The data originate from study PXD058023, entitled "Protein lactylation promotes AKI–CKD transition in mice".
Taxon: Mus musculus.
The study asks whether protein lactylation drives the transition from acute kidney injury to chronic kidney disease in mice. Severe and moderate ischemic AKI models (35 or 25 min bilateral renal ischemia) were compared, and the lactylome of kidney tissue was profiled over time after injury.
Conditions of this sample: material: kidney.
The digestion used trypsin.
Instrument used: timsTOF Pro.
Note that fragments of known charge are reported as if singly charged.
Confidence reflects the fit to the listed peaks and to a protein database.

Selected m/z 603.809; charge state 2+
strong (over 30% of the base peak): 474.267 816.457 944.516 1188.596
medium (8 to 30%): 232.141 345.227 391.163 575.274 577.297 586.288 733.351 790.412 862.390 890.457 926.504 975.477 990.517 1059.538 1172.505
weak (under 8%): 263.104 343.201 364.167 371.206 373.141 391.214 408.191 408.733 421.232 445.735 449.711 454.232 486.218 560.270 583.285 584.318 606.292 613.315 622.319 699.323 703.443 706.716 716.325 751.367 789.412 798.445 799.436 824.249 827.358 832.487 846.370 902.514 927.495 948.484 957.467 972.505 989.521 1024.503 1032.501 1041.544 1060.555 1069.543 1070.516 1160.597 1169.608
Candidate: FDQK[hydroxyisobutyryl]QELGR
Conf.: 55%
Neutral mass: 1205.603 Da
Peaks accounted for: y2 = 232.141 | b2 = 263.104 | y3 = 345.227 | b3 = 391.163 | y6++ = 408.733 | y4 = 474.267 | y5-H2O = 584.318 | b5-NH3 = 716.325 | b5 = 733.351 | y6-H2O = 798.445 | y6-NH3 = 799.436 | y6 = 816.457 | b6 = 862.390 | y7-H2O = 926.504 | y7-NH3 = 927.495 | y7 = 944.516 | b7-H2O = 957.467 | b7 = 975.477 | b8 = 1032.501 | y8-H2O = 1041.544 | y8 = 1059.538